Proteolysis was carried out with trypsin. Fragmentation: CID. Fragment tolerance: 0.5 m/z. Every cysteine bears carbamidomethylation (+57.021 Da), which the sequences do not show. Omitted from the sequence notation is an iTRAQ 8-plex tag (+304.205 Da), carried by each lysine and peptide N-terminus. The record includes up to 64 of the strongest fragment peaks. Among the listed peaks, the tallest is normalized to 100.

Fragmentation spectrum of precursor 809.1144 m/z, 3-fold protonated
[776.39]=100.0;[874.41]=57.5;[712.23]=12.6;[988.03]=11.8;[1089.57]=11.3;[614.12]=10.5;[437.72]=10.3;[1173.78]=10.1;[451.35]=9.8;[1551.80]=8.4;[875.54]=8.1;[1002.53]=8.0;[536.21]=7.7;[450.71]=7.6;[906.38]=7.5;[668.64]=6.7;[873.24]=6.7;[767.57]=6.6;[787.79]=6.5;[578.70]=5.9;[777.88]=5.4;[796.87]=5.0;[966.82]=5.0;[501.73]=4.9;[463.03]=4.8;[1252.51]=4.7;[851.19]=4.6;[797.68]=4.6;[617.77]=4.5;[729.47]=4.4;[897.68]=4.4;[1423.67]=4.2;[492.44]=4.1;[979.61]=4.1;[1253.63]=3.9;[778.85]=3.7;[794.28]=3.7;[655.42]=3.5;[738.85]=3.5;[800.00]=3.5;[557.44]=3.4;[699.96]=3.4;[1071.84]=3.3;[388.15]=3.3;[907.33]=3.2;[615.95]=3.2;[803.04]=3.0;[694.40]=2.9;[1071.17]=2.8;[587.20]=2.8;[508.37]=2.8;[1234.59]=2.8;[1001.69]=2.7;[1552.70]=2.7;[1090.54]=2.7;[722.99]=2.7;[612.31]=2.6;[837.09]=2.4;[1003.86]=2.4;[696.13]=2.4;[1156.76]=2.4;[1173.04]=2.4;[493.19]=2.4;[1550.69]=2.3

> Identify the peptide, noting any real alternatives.
  LVVISDASYGNQPYYK (confidence 99%)

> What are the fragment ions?
b(12)++ (776.39); y(4) (874.41); y(9)++ or b(11)++ (712.23); b(15)++ (988.03); b(8) (1089.57); y(2) (614.12); y(4)++ (437.72); y(7) (1173.78); y(1) (451.35); b(12) (1551.80); y(4) iso1 (875.54); y(5) or b(7) (1002.53); b(4) (729.47); b(10)++ (655.42); b(12) iso1 (1552.70); b(8) iso1 (1090.54)

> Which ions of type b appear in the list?
b4, b8, b10, b12 and b15.

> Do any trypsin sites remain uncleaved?
Missed sites: 0.

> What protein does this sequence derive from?
Transposon Ty1-BL Gag-Pol polyprotein (TY1B-BL, Q12490), residues 1605 to 1620; the same sequence is also encoded elsewhere (other genes: 11).

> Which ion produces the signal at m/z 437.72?
The ion y(4)++ accounts for m/z 437.72: the last 4 residues (PYYK), charge 2+.